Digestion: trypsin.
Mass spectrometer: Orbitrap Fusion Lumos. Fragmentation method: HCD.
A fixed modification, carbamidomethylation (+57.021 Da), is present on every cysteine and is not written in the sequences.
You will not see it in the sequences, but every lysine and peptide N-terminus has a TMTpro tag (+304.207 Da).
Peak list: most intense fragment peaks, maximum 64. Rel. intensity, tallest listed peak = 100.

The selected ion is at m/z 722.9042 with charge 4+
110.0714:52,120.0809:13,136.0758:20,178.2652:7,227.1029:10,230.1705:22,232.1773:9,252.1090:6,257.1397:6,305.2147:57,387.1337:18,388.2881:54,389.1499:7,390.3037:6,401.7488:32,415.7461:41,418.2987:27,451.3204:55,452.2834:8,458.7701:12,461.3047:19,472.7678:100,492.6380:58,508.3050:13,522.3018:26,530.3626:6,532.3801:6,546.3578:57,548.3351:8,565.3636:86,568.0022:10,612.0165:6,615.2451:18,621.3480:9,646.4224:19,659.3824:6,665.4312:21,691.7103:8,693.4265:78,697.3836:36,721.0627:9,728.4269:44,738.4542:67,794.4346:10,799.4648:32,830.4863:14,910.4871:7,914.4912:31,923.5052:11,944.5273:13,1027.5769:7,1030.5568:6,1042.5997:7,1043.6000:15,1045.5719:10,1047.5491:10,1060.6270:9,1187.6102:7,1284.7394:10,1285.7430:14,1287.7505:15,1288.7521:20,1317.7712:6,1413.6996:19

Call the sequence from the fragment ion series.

Precursor (4+) at m/z 722.9042: neutral mass 2887.588 Da.

Beginning at water plus a proton (19.018), read the y ions from the C-terminus:
y1 451.3204: +432.3026 = K(+304.21)
y2 565.3636: +114.0432 = N
y3 728.4269: +163.0633 = Y
y4 799.4648: +71.0379 = A
y5 914.4912: +115.0264 = D
y6 1027.5769: +113.0857 = L/I
y7 1187.6102: +160.0333 = C(+57.02)
y9 1413.6996: +226.0894 = a gap that fits E + P (order open)
Last y -> MH+ (whole peptide): 1474.90 = an unassigned stretch

b series read N-terminus first; origin at a proton (1.007):
b1 418.2987: +417.2914 = L/I with the terminal +304.21
b2 546.3578: +128.0591 = Q
b3 693.4265: +147.0687 = F
b4 830.4863: +137.0598 = H
b5 944.5273: +114.0410 = N
b6 1043.6000: +99.0727 = V

From b 1043.6000, y 1413.6996 and the neutral mass: 432.30 = K(+304.21)

Combined: LQFHNVK{226.0894}CLDAYNK. These steps give only the mass of each gap. Any L could be I.

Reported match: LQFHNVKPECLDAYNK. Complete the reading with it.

The gap of 226.0894 is PE, calculated 226.095.
Whole peptide: calculated 2887.584 Da, measured 2887.588.

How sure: high, 99%
Fragment annotation: 110.0714: imm(H), 120.0809: imm(F), 136.0758: imm(Y), 227.1029: int. PE, 252.1090: int. HN, 305.2147: whole tag, 387.1337: int. PEC, 389.1499: int. CLD, 390.3037: a1, 415.7461: b4++, 418.2987: b1, 451.3204: y1, 472.7678: b5++, 492.6380: b7+++, 522.3018: b6++, 530.3626: int. KP, 532.3801: int. VK, 546.3578: b2, 548.3351: y2-NH3, 565.3636: y2, 568.0022: b9+++, 615.2451: int. PECLD, 621.3480: b10+++, 646.4224: int. NVK, 665.4312: a3, 693.4265: b3, 697.3836: b12+++, 721.0627: b13+++, 728.4269: y3, 738.4542: b7++, 799.4648: y4, 830.4863: b4, 914.4912: y5, 923.5052: y10++, 944.5273: b5, 1027.5769: y6, 1043.6000: b6, 1045.5719: b12++, 1187.6102: y7, 1413.6996: y9